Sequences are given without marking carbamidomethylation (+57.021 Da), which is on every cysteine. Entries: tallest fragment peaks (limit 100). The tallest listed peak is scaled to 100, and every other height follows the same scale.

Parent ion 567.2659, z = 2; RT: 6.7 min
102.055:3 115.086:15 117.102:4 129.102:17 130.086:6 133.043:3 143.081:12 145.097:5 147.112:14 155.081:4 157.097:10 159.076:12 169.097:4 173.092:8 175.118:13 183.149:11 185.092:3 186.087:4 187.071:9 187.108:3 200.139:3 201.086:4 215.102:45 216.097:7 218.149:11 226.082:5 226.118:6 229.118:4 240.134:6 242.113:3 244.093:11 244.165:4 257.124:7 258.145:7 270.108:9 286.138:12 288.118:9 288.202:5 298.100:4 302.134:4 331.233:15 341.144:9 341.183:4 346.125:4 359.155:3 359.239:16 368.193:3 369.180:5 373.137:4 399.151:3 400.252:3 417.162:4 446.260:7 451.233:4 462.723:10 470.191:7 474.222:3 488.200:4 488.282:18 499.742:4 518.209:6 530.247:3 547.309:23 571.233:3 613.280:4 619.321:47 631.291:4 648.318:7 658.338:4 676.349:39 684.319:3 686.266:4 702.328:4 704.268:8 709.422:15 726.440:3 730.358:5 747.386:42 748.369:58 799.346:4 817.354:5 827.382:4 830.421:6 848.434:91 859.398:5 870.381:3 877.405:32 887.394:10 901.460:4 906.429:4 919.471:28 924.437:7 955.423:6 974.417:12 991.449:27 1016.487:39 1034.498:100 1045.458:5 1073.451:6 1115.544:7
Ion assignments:
- 175.118: y1
- 288.202: y2
- 359.239: y3
- 488.282: y4
- 619.321: y5
- 748.369: y6
- 877.405: y7
- 991.449: y8
- 143.081: b2
- 257.124: b3
- 730.358: y6-H2O
- 859.398: y7-H2O
- 974.417: y8-NH3
- 1045.458: y9-NH3
- 115.086: a2
- 373.137: int(NEE)
- 102.055: imm. E
Possible identities: {"AANEEMEALR": 0.99}
Modifications: none; Error: -0.9 ppm; Intensity explained: 25%; Cleavages seen: 8 of 9

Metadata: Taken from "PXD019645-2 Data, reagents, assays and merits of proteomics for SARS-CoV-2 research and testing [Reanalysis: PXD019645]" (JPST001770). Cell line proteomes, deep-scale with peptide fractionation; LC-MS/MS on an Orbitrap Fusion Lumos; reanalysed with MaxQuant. Proteins were cut into peptides with trypsin. Note that the instrument was Orbitrap Fusion Lumos.